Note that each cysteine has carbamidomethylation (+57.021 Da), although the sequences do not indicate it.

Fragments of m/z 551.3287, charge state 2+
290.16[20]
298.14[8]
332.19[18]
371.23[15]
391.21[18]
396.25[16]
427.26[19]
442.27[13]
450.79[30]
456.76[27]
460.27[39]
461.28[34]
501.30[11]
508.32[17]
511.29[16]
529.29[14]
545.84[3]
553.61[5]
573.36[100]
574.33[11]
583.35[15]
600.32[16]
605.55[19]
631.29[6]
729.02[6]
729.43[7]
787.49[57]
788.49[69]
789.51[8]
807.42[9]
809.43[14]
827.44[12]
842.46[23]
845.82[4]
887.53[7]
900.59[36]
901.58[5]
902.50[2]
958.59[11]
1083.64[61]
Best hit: SNLK[+86.0368]IAELK
ID confidence: strong
Modifications: hydroxyisobutyrylation on K4 | Formula: C49H88N12O16 | Theoretical neutral mass: 1100.6441 Da | Share of listed intensity explained: 46% | Bond coverage: 5 of 8 | Protein's organism: Mus musculus | Neutral mass: 1100.643 Da | Order taken from the database: S1-N2, A6-E7, L8-K9
Ion assignments:
290.16[20] (unassigned)
298.14[8] (b3-NH3)
332.19[18] (unassigned)
371.23[15] (y3-H2O)
391.21[18] (unassigned)
396.25[16] (unassigned)
427.26[19] (internal-IAEL)
442.27[13] (y4-H2O)
450.79[30] (y7^2)
456.76[27] (unassigned)
460.27[39] (y4)
461.28[34] (unassigned)
501.30[11] (a4)
508.32[17] (unassigned)
511.29[16] (b4-H2O)
529.29[14] (b4)
545.84[3] (unassigned)
553.61[5] (unassigned)
573.36[100] (y5)
574.33[11] (unassigned)
583.35[15] (unassigned)
600.32[16] (unassigned)
605.55[19] (unassigned)
631.29[6] (unassigned)
729.02[6] (unassigned)
729.43[7] (unassigned)
787.49[57] (y6)
788.49[69] (unassigned)
789.51[8] (unassigned)
807.42[9] (unassigned)
809.43[14] (unassigned)
827.44[12] (unassigned)
842.46[23] (b7)
845.82[4] (unassigned)
887.53[7] (unassigned)
900.59[36] (y7)
901.58[5] (unassigned)
902.50[2] (unassigned)
958.59[11] (unassigned)
1083.64[61] (unassigned)

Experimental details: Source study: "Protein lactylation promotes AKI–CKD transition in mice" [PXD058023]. Organism: Mus musculus. Sample details: material: kidney. Cleaved with trypsin. The instrument used was timsTOF Pro. Peaks come from MaxQuant's processed lists, in which most multiply charged fragments are given as 1+.